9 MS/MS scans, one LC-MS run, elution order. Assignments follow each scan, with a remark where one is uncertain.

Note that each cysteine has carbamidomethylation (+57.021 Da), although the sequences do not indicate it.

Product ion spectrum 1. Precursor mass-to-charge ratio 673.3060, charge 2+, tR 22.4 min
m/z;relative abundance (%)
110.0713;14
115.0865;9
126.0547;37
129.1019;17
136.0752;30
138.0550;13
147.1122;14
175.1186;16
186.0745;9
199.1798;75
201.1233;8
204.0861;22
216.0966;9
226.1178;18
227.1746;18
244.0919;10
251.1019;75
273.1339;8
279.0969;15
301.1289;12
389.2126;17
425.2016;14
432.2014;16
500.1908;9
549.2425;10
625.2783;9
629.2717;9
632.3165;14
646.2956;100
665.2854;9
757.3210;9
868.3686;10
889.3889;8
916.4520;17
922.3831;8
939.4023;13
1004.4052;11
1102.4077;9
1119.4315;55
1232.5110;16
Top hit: ILDS[Formyl]NEPCGGQK, probability 90%
Assigned peaks: 129.1019 (y1-18), 147.1122 (y1), 199.1798 (a2), 216.0966 (int. NE-28), 227.1746 (b2), 244.0919 (int. NE), 389.2126 (y4), 500.1908 (int. PCGGQ), 549.2425 (y5), 629.2717 (y6-17), 646.2956 (y6), 757.3210 (y7-18), 1004.4052 (y9), 1102.4077 (y10-17), 1119.4315 (y10), 1232.5110 (y11)

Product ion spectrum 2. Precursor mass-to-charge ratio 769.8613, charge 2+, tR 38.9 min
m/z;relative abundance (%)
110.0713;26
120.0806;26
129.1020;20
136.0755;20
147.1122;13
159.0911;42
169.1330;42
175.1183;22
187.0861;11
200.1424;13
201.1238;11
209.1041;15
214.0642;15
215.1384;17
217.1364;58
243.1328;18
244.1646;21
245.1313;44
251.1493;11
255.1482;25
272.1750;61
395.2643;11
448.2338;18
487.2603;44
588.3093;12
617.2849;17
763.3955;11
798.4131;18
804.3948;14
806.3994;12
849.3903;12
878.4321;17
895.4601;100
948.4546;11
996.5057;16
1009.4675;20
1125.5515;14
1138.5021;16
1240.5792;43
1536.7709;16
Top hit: unidentified

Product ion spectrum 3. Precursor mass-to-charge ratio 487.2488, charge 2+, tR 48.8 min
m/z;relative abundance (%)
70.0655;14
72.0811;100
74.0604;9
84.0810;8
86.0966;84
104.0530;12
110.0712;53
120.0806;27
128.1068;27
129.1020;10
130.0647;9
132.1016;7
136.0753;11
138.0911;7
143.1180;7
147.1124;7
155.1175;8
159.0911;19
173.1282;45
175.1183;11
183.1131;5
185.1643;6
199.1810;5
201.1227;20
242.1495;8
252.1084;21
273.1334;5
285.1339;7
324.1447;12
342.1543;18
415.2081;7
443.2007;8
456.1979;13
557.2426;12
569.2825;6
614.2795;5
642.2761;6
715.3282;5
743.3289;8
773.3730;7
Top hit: no confident match

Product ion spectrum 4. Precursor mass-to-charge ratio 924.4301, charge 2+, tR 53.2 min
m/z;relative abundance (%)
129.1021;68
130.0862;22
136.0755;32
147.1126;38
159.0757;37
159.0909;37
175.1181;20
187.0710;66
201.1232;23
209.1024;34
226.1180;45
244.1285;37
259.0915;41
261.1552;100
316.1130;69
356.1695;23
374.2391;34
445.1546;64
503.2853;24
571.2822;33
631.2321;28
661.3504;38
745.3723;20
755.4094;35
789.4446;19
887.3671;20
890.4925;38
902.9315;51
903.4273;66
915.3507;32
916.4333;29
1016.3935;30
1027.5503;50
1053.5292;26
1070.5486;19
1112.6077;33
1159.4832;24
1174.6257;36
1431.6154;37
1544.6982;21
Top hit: not identified

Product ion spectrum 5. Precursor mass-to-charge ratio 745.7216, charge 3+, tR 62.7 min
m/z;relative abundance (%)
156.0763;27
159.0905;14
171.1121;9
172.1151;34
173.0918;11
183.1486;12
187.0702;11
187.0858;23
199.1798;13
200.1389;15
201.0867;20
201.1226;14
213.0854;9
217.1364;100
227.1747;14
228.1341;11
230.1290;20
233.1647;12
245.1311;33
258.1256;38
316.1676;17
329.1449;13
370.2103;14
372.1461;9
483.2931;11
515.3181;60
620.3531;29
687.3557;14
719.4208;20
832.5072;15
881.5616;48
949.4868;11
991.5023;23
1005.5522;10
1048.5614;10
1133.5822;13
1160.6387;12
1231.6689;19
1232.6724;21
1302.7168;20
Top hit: MIAETSSGGVAANDVIVHITLH, probability 99%
Assigned peaks: 156.0763 (y1), 217.1364 (a2), 228.1341 (int. GVA), 245.1311 (b2), 316.1676 (b3), 329.1449 (int. NDV), 370.2103 (y3), 483.2931 (y4), 620.3531 (y5), 719.4208 (y6), 832.5072 (y7), 1160.6387 (y10), 1231.6689 (y11), 1232.6724 (y11 isotope), 1302.7168 (y12)

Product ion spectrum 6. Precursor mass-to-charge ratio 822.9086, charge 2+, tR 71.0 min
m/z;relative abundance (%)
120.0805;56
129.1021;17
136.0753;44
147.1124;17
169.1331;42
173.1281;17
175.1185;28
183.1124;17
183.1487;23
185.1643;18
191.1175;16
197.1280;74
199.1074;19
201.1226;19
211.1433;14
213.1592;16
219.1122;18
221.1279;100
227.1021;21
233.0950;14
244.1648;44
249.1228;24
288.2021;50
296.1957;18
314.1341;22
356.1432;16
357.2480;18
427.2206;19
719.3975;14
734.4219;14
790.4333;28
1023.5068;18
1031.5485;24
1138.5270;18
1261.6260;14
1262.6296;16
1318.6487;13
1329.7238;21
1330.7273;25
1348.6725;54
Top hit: TFGTFS[Formyl]VEEYVLPK, probability 15%; else TFGT[Formyl]FSVEEYVLPK, probability 10%; else something else, probability 75%
Assigned peaks for the first candidate: 120.0805 (Imm-F), 129.1021 (y1-18), 136.0753 (Imm-Y), 147.1124 (y1), 221.1279 (a2), 244.1648 (y2), 249.1228 (b2), 357.2480 (y3)

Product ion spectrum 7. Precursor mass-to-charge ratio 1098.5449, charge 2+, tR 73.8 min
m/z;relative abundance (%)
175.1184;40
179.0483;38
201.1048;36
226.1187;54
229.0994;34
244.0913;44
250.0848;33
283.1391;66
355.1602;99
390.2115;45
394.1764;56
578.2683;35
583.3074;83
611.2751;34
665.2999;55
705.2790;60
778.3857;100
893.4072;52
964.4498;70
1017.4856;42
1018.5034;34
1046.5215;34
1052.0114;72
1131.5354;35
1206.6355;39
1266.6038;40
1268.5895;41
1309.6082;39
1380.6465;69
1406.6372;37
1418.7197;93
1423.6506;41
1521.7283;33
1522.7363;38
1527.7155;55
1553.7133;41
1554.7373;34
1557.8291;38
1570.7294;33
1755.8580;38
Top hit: LGVQDLFNSSK[Carbamyl]ADLSGMSGAR, probability 85%; else something else, probability 15%
Assigned peaks: 175.1184 (y1), 390.2115 (y4), 578.2683 (y6), 665.2999 (y7), 778.3857 (y8), 893.4072 (y9), 964.4498 (y10), 1309.6082 (y13), 1406.6372 (y14-17), 1423.6506 (y14), 1553.7133 (y15-17), 1570.7294 (y15)

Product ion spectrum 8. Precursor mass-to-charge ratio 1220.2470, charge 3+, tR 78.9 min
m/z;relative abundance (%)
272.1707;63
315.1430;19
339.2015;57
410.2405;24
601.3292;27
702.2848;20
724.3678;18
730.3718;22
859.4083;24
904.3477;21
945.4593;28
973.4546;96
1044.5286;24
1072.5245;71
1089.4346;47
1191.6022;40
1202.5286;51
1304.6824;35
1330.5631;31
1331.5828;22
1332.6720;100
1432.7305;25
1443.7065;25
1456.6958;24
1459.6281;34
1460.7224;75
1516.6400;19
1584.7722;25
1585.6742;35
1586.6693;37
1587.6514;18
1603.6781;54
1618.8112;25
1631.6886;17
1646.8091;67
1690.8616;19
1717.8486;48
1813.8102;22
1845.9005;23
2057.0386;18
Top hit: YLCGAHSDGQLQEGSPIQAWQLFVNEES[Formyl]TIPR, probability 55%; else YLCGAHSDGQLQEGSPIQAWQLFVNEEST[Formyl]IPR, probability 35%
Assigned peaks for the first candidate: 272.1707 (y2), 315.1430 (int. WQ), 339.2015 (int. PIQ), 410.2405 (int. PIQA), 601.3292 (y5), 730.3718 (y6), 859.4083 (y7), 904.3477 (b8), 973.4546 (y8), 1072.5245 (y9), 1089.4346 (b10), 1202.5286 (b11), 1330.5631 (b12), 1332.6720 (y11), 1443.7065 (y12-17), 1459.6281 (b13), 1460.7224 (y12), 1516.6400 (b14), 1585.6742 (b15-18), 1586.6693 (b15-17), 1603.6781 (b15), 1646.8091 (y13), 1717.8486 (y14), 1813.8102 (b17), 1845.9005 (y15)

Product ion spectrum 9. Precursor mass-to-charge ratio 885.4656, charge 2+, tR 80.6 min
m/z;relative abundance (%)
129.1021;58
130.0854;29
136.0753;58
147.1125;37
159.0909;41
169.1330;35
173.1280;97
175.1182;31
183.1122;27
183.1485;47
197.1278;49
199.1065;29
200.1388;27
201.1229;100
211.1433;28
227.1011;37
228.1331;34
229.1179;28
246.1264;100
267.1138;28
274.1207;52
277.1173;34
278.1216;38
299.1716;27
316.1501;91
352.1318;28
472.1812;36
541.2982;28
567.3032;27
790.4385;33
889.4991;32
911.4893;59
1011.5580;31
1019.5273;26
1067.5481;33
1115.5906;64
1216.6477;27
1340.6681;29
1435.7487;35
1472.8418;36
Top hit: unassigned

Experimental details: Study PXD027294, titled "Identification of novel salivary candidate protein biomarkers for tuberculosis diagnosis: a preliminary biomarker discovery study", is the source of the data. Sample species: Homo sapiens. Salivary proteins methanol/chloroform precipitated, FASP trypsin digestion, C18 desalting; nanoLC C18 (60 min 6-40% acetonitrile gradient) on Q Exactive Orbitrap, top-10 data-dependent acquisition, positive mode. Recorded for this sample: material: saliva. enzyme=trypsin. The mass spectrometer used was Q Exactive, with HCD as the fragmentation method.